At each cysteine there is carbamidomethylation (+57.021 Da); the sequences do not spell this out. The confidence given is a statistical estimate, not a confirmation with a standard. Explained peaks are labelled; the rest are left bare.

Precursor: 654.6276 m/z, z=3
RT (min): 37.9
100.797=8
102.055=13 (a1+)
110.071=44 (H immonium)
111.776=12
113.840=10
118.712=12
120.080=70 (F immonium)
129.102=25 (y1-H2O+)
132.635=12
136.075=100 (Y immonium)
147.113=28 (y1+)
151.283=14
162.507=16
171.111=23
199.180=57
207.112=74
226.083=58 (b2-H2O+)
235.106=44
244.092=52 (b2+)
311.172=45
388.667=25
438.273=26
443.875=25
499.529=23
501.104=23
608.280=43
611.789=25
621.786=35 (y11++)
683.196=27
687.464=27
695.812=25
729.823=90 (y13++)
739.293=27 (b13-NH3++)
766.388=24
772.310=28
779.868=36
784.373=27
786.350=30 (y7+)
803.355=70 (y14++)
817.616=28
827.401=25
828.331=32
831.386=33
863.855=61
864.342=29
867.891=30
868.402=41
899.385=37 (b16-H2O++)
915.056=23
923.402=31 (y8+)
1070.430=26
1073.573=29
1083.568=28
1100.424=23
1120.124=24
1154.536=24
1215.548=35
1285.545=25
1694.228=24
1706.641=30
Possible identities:
* ENIFSETAFHSACTYGK (90%)
Precursor mass error: -0.8 ppm | Share of listed intensity explained: 36% | Precursor neutral mass: 1960.861 Da | Residues the ladder does not order: E1-N2, S5-E6, T7-F9, S11-G16

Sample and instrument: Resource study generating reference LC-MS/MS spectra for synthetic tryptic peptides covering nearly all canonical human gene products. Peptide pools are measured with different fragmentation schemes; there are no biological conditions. Conditions of this sample: run type: standard. Ion dissociation was performed by HCD. No biological sample was used; the peptides were synthesised.